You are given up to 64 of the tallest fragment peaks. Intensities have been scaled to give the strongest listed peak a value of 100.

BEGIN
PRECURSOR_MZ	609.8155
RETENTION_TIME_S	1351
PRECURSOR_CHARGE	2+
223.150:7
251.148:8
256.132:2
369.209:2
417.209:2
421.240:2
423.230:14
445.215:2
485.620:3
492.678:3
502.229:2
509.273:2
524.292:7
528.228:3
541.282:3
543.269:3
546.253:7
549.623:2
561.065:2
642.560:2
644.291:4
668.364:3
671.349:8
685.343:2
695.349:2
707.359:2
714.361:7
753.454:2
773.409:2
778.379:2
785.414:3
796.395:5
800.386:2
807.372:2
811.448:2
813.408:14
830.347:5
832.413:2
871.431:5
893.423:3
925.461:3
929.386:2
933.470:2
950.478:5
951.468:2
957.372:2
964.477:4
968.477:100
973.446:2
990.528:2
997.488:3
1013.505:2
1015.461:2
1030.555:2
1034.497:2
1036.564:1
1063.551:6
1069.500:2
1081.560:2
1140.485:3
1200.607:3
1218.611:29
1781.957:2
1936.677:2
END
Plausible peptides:
- HLPAEFTPAVH - 99%
Mods: none | Calculated monoisotopic mass: 1217.6193 Da | Mass error: -2.3 ppm | Bonds covered: 9 of 10 | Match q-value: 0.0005 | Observed mass: 1217.616 Da
Fragment matches: 968.477 is y9 | 1218.611 is precursor | 423.230 is y4 | 671.349 is y6 | 251.148 is b2 | 223.150 is a2 | 546.253 is internal PAEFT | 1063.551 is b10 | 871.431 is y8 | 796.395 is b7 | 950.478 is y9-18 | 964.477 is b9 | 541.282 is y10^2 | 369.209 is internal TPAV | 800.386 is y7 | 695.349 is b6 | 417.209 is internal FTPA | 1081.560 is y10 | 778.379 is b7-18 | 951.468 is y9-18 M+1

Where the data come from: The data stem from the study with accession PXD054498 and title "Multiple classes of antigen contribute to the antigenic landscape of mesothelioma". The biological source of the sample is Homo sapiens. Experimental condition: material: pleural effusion cells; clinical group: epithelioid malignant pleural mesothelioma; extract: HLA class I peptides (W6/32 immunoprecipitation). A protease was not used on the sample before the peptides were measured. The data come from Bruker Daltonics timsTOF series.